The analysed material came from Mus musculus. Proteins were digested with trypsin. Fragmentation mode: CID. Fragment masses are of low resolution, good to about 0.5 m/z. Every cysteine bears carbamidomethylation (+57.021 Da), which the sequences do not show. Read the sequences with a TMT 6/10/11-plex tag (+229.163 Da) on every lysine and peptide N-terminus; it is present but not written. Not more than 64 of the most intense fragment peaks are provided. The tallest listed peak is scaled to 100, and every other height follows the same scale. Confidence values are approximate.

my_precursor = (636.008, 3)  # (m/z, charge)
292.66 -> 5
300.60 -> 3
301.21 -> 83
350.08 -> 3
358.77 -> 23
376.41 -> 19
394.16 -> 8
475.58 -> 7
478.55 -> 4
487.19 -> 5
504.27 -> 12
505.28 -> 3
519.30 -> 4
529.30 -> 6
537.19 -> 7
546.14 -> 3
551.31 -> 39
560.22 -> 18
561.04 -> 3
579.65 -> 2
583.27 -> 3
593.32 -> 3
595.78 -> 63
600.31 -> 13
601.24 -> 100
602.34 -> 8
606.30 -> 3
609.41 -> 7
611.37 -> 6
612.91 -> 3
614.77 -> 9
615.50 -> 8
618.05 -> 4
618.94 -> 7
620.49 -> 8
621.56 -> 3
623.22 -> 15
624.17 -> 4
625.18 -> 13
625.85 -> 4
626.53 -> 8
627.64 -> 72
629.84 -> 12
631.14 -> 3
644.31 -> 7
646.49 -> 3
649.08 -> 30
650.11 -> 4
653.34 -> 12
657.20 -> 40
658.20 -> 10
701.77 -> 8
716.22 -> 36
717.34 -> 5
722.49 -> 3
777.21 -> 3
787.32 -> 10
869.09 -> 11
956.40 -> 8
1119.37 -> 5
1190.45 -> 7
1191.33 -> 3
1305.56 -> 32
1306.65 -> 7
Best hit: WLQPDSYADPQK [99%]
Calculated monoisotopic mass: 1905.0038 Da; Matched intensity: 69%; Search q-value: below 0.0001; Taxon: Mus musculus; Residues whose order the peaks leave open: W1-L2, P4-D5
Interpreted peaks:
mz,ion
301.21,y3^2
358.77,y4^2
376.41,y1
394.16,y5^2
475.58,y6^2
487.19,y2-NH3
504.27,y2
505.28,y2+i
519.30,y7^2
529.30,b2
551.31,b7-H2O^2
560.22,b7^2
583.27,y3-H2O
595.78,b8^2
601.24,y3
602.34,y3+i
625.18,y9^2
644.31,b9-H2O^2
653.34,b9^2
657.20,b3
658.20,b3+i
701.77,b10^2
716.22,y4
717.34,y4+i
787.32,y5
956.40,b6
1119.37,b7
1190.45,b8
1191.33,b8+i
1305.56,b9
1306.65,b9+i